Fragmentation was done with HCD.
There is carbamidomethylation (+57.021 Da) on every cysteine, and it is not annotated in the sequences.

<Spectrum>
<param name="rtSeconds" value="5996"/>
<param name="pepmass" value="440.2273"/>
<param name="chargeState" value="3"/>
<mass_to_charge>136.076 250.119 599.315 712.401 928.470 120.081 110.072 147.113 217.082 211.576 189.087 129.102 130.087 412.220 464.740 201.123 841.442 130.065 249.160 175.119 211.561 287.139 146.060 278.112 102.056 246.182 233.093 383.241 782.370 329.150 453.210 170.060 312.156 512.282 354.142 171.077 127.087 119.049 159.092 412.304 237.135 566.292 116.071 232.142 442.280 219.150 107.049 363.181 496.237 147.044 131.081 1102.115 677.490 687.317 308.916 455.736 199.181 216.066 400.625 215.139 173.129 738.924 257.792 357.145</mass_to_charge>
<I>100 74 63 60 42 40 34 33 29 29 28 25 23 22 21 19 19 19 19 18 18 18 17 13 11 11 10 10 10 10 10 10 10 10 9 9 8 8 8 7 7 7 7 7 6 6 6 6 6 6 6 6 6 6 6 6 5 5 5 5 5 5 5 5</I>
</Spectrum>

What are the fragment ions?
147.113 = y1, 246.182 = y2, 383.241 = y3, 512.282 = y4, 599.315 = y5, 712.401 = y6, 841.442 = y7, 928.470 = y8, 464.740 = y8²⁺, 278.112 = b2, 129.102 = y1-H2O, 130.087 = y1-NH3, 412.220 = y7-H2O²⁺, 455.736 = y8-H2O²⁺, 250.119 = a2, 173.129 = LS-CO internal, 189.087 = SE-CO internal, 201.123 = LS internal, 217.082 = SE internal, 237.135 = HV internal, 354.142 = SEH internal, 453.210 = SEHV internal, 102.056 = imm(E), 110.072 = imm(H), 136.076 = imm(Y)

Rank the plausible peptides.
NYLSELSEHVK (99%)

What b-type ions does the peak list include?
b2.

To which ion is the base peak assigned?
Peak m/z 136.076 -> imm(Y): the immonium ion of tyrosine.

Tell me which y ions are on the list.
y1, y2, y3, y4, y5, y6, y7 and y8.